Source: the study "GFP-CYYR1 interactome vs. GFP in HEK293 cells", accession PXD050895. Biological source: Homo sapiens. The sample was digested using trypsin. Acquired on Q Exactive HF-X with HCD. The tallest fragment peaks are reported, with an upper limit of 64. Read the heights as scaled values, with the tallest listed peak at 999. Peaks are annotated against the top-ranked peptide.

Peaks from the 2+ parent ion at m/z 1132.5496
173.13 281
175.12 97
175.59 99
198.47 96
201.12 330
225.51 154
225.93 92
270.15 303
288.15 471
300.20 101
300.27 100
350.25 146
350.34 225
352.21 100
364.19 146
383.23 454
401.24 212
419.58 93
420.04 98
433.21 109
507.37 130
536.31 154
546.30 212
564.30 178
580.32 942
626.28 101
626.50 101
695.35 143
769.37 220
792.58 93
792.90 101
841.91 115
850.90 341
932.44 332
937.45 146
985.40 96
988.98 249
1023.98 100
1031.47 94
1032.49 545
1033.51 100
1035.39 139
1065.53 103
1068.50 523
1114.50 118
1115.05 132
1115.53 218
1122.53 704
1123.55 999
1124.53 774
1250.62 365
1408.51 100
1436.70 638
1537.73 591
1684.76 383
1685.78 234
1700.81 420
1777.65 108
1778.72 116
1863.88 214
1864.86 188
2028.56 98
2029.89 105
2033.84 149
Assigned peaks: {"580.32": "y5", "695.35": "y6 +D", "937.45": "y8 +NQ", "1065.53": "y9 +Q", "1122.53": "y10 +G", "1250.62": "y11 +K", "1436.70": "y13 +GE", "1537.73": "y14 +T", "769.37": "y14^2+", "1700.81": "y15 +Y", "850.90": "y15^2+", "1863.88": "y16 +Y", "932.44": "y16^2+", "988.98": "y17^2+ +L", "1032.49": "y18^2+ +S", "201.12": "b2 +SI", "288.15": "b3 +S", "401.24": "b4 +L", "564.30": "b5 +Y", "1684.76": "b15", "841.91": "y15-H2O^2+", "1023.98": "y18-NH3^2+", "270.15": "b3-H2O", "383.23": "b4-H2O", "546.30": "b5-H2O", "173.13": "a2", "536.31": "a5", "1123.55": "prec-H2O^2+", "364.19": "internal-SLY"}
Best hit: SISLYYTGEKGQNQDYRGGK
ID confidence: high
Other candidates: -
Modified residues: none; Elemental formula: C98H150N28O34; Calculated mass: 2263.0869 Da; Error: -1.0 ppm; Intensity explained: 66%; Cleavages seen: 12 of 19; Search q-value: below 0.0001; From protein: Nucleolin (NCL, P19338); Species: Homo sapiens; Precursor neutral mass: 2263.085 Da